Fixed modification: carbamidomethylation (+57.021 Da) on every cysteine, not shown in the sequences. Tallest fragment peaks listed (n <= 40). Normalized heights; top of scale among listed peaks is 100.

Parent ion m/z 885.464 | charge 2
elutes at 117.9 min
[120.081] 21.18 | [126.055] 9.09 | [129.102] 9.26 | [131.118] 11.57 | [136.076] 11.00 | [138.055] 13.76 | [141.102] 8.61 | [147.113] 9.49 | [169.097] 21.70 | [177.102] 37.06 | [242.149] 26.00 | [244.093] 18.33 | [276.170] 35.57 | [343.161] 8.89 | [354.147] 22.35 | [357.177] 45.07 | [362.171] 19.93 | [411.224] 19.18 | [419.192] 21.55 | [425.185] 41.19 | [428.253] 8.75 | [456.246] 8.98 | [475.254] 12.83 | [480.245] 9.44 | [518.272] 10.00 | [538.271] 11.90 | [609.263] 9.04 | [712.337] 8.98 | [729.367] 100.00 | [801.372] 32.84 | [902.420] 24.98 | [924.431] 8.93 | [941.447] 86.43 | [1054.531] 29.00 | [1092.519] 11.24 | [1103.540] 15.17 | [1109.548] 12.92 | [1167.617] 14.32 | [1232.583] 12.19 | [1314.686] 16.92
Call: LQDVFLLPDPNGQWK
ID confidence: 0.99
Lower-ranked matches: none in contention
Mods: none | Molecular formula: C83H124N20O23 | Theoretical neutral mass: 1768.9148 Da | Explained intensity: 54% | Bonds covered: 9 of 14 | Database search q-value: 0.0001 | Protein: Semaphorin-7A (SEMA7A, A0AAA9SEK8) | Location: 301-315 | Species: Bos taurus
Peak annotations:
[120.081] 21.18 (imm F) | [126.055] 9.09 (?) | [129.102] 9.26 (y1-H2O) | [131.118] 11.57 (?) | [136.076] 11.00 (?) | [138.055] 13.76 (?) | [141.102] 8.61 (?) | [147.113] 9.49 (y1) | [169.097] 21.70 (?) | [177.102] 37.06 (?) | [242.149] 26.00 (b2) | [244.093] 18.33 (int. QD) | [276.170] 35.57 (?) | [343.161] 8.89 (int. QDV) | [354.147] 22.35 (?) | [357.177] 45.07 (b3) | [362.171] 19.93 (int. DVF) | [411.224] 19.18 (?) | [419.192] 21.55 (?) | [425.185] 41.19 (?) | [428.253] 8.75 (a4) | [456.246] 8.98 (b4) | [475.254] 12.83 (int. DVFL) | [480.245] 9.44 (?) | [518.272] 10.00 (y4) | [538.271] 11.90 (?) | [609.263] 9.04 (int. PDPNGQ) | [712.337] 8.98 (y6-NH3) | [729.367] 100.00 (y6) | [801.372] 32.84 (?) | [902.420] 24.98 (?) | [924.431] 8.93 (?) | [941.447] 86.43 (y8) | [1054.531] 29.00 (y9) | [1092.519] 11.24 (?) | [1103.540] 15.17 (?) | [1109.548] 12.92 (?) | [1167.617] 14.32 (y10) | [1232.583] 12.19 (?) | [1314.686] 16.92 (y11)

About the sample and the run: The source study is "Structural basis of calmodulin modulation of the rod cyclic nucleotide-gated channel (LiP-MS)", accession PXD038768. The biological source of the sample is Bos taurus. Proteolytic enzyme: trypsin. The mass spectrometer used was Orbitrap Exploris 480, with HCD as the fragmentation method.